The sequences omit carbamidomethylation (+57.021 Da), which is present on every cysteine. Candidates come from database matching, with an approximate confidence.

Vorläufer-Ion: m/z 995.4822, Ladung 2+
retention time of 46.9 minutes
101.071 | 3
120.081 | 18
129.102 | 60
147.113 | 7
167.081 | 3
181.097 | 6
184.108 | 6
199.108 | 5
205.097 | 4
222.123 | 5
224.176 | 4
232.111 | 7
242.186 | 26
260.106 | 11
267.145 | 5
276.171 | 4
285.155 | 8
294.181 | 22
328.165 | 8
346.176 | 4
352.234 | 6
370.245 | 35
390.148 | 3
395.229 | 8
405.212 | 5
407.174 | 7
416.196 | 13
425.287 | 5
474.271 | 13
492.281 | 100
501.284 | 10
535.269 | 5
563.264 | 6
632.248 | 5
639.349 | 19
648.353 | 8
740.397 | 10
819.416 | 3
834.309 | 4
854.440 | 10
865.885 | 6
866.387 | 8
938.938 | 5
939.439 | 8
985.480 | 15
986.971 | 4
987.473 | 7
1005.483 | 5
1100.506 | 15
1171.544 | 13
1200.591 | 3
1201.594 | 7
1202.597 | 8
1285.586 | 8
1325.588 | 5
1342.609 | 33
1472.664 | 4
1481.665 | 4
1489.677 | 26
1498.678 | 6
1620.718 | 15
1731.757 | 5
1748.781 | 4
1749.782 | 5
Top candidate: LKQMFGNADMNTFPTFK
Certainty: high
Mods: none; Precursor mass error: +0.5 ppm; Cleavages seen: 16 of 16; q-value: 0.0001; Precursor neutral mass: 1988.950 Da
Ion assignments:
101.071 | 3 imm. Q
120.081 | 18 imm. F
129.102 | 60 y_1-18
147.113 | 7 y_1
167.081 | 3 ?
181.097 | 6 int(PT-18)
184.108 | 6 ?
199.108 | 5 int(PT)
205.097 | 4 int(FG)
222.123 | 5 ?
224.176 | 4 b_2-18
232.111 | 7 int(QM-28)
242.186 | 26 b_2
260.106 | 11 int(QM)
267.145 | 5 ?
276.171 | 4 y_2-18
285.155 | 8 ?
294.181 | 22 y_2
328.165 | 8 int(TFP-18)
346.176 | 4 int(TFP)
352.234 | 6 b_3-18
370.245 | 35 b_3
390.148 | 3 ?
395.229 | 8 y_3
405.212 | 5 ?
407.174 | 7 int(QMF)
416.196 | 13 ?
425.287 | 5 ?
474.271 | 13 y_4-18
492.281 | 100 y_4
501.284 | 10 b_4
535.269 | 5 int(KQMF)
563.264 | 6 ?
632.248 | 5 ?
639.349 | 19 y_5
648.353 | 8 b_5
740.397 | 10 y_6
819.416 | 3 b_7
834.309 | 4 ?
854.440 | 10 y_7
865.885 | 6 y_15-18(2+)
866.387 | 8 y_15-18(2+)+i
938.938 | 5 y_16(2+)
939.439 | 8 y_16(2+)+i
985.480 | 15 y_8
986.971 | 4 p-17(2+)
987.473 | 7 b_9-18
1005.483 | 5 b_9
1100.506 | 15 y_9
1171.544 | 13 y_10
1200.591 | 3 ?
1201.594 | 7 ?
1202.597 | 8 ?
1285.586 | 8 y_11
1325.588 | 5 y_12-17
1342.609 | 33 y_12
1472.664 | 4 ?
1481.665 | 4 b_13-17
1489.677 | 26 y_13
1498.678 | 6 b_13
1620.718 | 15 y_14
1731.757 | 5 y_15-17
1748.781 | 4 y_15
1749.782 | 5 y_15+i

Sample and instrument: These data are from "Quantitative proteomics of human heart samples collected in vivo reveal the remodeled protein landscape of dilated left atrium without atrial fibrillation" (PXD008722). The sample derives from Homo sapiens. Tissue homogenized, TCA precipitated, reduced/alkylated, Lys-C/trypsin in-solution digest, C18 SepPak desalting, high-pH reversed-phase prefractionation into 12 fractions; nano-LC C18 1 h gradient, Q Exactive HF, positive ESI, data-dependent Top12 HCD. Conditions of this sample: material: right atrium biopsy; clinical group: mitral valve regurgitation; fraction: 6. Enzyme: trypsin. The method of fragmentation was HCD.